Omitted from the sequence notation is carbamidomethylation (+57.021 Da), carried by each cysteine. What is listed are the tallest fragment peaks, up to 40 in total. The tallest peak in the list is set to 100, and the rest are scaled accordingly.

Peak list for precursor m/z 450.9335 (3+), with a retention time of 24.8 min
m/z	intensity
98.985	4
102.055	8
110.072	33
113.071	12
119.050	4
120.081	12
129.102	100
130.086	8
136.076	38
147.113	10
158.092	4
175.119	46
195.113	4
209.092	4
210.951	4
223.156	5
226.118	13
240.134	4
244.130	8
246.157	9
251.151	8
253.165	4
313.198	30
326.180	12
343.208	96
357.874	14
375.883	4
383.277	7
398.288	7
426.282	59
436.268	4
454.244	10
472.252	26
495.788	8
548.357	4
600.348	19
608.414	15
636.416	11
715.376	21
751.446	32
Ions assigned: {"y1 +R": 175.12, "y2 +A": 246.16, "y3 +P": 343.21, "y4 +E": 472.25, "y5 +K": 600.35, "y6 +D": 715.38, "b2 +[Carbamyl]-LR": 313.20, "b3 +L": 426.28, "b5 +PL": 636.42, "b6 +D": 751.45, "y1-NH3": 158.09, "y3-NH3": 326.18, "y4-H2O": 454.24, "b4-H2O++": 253.17, "b8-H2O++": 495.79, "a1": 129.10, "a3": 398.29, "int(DK)": 244.13, "immonium E": 102.06}
Best hit: [Carbamyl]-LRLPLDKEPAR (0.99)
Calculated mass: 1349.7779 Da
Intensity explained: 71%
From protein: Plectin (PLEC, Q15149)
Species: Homo sapiens
Observed mass: 1349.779 Da

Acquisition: Sample organism: Homo sapiens. The peptides come from proteins digested with trypsin. Precursors were fragmented using HCD.